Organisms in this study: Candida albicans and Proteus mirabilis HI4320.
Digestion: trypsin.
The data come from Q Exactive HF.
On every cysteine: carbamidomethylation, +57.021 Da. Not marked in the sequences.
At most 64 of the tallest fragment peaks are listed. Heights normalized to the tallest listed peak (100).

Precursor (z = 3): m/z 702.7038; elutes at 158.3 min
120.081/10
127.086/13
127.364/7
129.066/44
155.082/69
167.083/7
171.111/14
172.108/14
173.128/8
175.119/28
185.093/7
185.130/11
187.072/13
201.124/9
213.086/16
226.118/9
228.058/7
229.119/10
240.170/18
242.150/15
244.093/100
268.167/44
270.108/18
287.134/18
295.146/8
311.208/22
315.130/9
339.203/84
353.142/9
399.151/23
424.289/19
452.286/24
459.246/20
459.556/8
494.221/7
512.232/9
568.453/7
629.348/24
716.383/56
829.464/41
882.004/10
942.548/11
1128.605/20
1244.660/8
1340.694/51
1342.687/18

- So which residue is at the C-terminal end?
  Arginine, R.

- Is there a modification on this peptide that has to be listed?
  No modification to report.

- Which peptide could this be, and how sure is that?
  GADAPGIALPDGEILSGIFHR (prob. 0.99)

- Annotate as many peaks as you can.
  120.081 F immonium | 127.086 internal PG-CO | 129.066 b2 | 155.082 internal PG | 171.111 internal GI | 173.128 internal LS-CO | 175.119 y1 | 185.093 internal PD-CO | 185.130 internal IA | 187.072 internal AD | 201.124 internal LS | 213.086 internal PD | 226.118 internal APG | 242.150 internal GIA | 244.093 b3 | 268.167 internal PGI | 270.108 internal PDG | 287.134 a4 | 295.146 y2-NH3 | 315.130 b4 | 339.203 internal APGI | 399.151 internal PDGE | 452.286 internal PGIAL | 459.246 y3 | 512.232 internal PDGEI | 629.348 y5 | 716.383 y6 | 829.464 y7 | 942.548 y8 | 1128.605 y10 | 1340.694 y12

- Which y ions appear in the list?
  y1, y3, y5, y6, y7, y8, y10 and y12.

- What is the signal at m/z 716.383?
  The annotation at m/z 716.383 is y6, which stands for the last 6 residues (SGIFHR), charge 1+.